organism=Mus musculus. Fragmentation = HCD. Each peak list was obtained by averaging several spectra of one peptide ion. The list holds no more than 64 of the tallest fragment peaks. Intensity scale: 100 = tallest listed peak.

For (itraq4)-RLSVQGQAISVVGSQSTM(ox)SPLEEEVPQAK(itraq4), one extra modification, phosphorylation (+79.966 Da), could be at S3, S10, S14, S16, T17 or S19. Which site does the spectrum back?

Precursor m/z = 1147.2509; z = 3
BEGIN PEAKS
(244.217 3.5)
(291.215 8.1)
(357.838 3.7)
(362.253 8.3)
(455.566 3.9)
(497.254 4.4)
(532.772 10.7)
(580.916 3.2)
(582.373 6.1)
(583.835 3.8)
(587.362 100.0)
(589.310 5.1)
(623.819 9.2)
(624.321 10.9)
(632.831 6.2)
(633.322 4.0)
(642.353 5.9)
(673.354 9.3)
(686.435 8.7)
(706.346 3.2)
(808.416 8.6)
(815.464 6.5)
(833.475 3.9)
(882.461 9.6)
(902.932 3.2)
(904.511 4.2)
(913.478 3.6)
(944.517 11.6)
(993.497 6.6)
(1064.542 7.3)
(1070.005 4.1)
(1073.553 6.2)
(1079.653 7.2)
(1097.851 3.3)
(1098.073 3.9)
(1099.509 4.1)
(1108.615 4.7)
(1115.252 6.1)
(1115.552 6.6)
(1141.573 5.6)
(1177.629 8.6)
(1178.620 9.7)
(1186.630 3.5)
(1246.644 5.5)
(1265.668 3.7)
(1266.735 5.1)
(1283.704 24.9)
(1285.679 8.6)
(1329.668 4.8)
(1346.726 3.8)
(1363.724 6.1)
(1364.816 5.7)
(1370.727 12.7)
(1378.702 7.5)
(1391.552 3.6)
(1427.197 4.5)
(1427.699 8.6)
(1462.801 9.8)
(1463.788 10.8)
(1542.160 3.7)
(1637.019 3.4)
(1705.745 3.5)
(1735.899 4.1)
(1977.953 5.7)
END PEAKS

The modification lies on S3, hence (itraq4)-RLS(ph)VQGQAISVVGSQSTM(ox)SPLEEEVPQAK(itraq4). b8++ at 532.772, b5 at 808.416 and b9 at 1177.629: consistent with S3, not with S10. b8++ at 532.772, b5 at 808.416 and b12 at 1462.801 can be explained by S3 but not by S14. Modification at S3 explains b8++ at 532.772, b5 at 808.416 and b12 at 1462.801; modification at S16 does not.

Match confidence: confident, 99%
Assignments: 291.215: y1; 362.253: y2; 497.254: b7++; 532.772: b8++; 583.835: b10-H3PO4++; 587.362: y4; 589.310: b9++; 623.819: b10-H2O++; 624.321: b10-NH3++; 632.831: b10++; 633.322: b10++ 13C; 642.353: y10++; 673.354: b11-H2O++; 686.435: y5; 808.416: b5; 815.464: y6; 944.517: y7; 993.497: b7; 1064.542: b8; 1073.553: y8; 1079.653: b9-H3PO4; 1141.573: prec-NH3+++; 1177.629: b9; 1178.620: b9 13C; 1186.630: y9; 1246.644: b10-H2O; 1265.668: y10-H2O; 1283.704: y10; 1363.724: b11; 1364.816: b12-H3PO4; 1370.727: y11; 1427.197: b25++; 1427.699: b25++ 13C; 1462.801: b12; 1463.788: b12 13C; 1977.953: y17